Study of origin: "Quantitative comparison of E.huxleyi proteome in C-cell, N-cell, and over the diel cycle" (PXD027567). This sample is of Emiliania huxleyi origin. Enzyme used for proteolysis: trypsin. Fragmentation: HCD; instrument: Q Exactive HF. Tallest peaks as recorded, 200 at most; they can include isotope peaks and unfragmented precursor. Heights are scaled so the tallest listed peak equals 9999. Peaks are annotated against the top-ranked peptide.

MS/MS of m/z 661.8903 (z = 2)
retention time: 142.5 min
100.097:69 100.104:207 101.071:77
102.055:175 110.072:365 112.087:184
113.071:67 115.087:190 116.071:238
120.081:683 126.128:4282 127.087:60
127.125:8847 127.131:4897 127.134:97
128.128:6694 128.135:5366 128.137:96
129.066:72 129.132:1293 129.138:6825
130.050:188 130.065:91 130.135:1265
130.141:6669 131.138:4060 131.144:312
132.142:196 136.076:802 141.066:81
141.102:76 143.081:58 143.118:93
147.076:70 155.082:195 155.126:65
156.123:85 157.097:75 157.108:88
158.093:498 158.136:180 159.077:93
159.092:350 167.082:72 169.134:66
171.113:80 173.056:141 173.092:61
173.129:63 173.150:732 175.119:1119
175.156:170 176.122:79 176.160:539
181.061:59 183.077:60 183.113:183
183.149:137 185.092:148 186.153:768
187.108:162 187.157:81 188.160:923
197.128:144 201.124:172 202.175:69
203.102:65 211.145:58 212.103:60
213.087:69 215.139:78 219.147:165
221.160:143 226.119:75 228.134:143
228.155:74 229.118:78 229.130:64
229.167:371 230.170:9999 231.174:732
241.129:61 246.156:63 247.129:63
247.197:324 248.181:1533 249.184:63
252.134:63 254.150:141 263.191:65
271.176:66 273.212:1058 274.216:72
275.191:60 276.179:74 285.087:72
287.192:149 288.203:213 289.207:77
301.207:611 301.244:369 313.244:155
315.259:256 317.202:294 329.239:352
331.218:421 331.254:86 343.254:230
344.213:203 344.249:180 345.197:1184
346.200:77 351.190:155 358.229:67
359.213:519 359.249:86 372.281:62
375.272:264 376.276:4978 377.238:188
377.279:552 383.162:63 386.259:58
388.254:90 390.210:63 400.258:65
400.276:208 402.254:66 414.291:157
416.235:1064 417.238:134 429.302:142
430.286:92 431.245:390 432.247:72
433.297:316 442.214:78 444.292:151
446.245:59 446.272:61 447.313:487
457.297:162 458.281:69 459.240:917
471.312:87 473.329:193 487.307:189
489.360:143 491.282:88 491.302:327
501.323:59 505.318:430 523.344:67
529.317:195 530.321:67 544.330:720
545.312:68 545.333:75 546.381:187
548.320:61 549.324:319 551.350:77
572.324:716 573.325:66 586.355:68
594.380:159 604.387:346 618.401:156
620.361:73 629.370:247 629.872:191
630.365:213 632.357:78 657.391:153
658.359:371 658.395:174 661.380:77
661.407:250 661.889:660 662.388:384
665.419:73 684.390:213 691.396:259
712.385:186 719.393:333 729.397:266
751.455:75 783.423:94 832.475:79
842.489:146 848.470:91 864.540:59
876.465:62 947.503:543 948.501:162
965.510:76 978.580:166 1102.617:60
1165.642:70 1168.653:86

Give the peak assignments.
376.276 -> y1, 447.313 -> y2, 594.380 -> y3, 665.419 -> y4, 301.207 -> b1, 416.235 -> b2, 529.317 -> b3, 658.359 -> b4, 729.397 -> b5, 876.465 -> b6, 947.503 -> b7, 359.249 -> y1-NH3, 429.302 -> y2-H2O, 430.286 -> y2-NH3, 273.212 -> a1, 501.323 -> a3, 630.365 -> a4, 848.470 -> a6, 661.889 -> p^2, 102.055 -> immonium E, 120.081 -> immonium F, 230.170 -> cleaved tag, 126.128 -> tag reporter, 127.125 -> tag reporter, 127.131 -> tag reporter, 127.134 -> tag reporter, 128.128 -> tag reporter, 128.135 -> tag reporter, 128.137 -> tag reporter, 129.132 -> tag reporter, 129.138 -> tag reporter, 130.135 -> tag reporter, 130.141 -> tag reporter, 131.138 -> tag reporter, 131.144 -> tag reporter, 132.142 -> tag reporter 13C, 231.174 -> cleaved tag 13C, 274.216 -> a1 13C, 377.279 -> y1 13C, 417.238 -> b2 13C, 530.321 -> b3 13C, 662.388 -> p^2 13C, 948.501 -> b7 13C

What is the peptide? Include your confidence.
[+229.1629]-ADLEAFAK[+229.1629]
Posterior probability: 0.99

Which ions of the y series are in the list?
y1, y2, y3 and y4.

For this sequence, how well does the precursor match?
The m/z calculates to 661.8896, so the error is +1.0 ppm.

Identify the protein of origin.
Light harvesting protein (Lhcf14, R1EIA6), residues 30 to 37 (shared; other genes: 1).

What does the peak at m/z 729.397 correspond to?
m/z: 729.397 | Ion: b5 | Description: the first 5 residues (ADLEA), charge 1+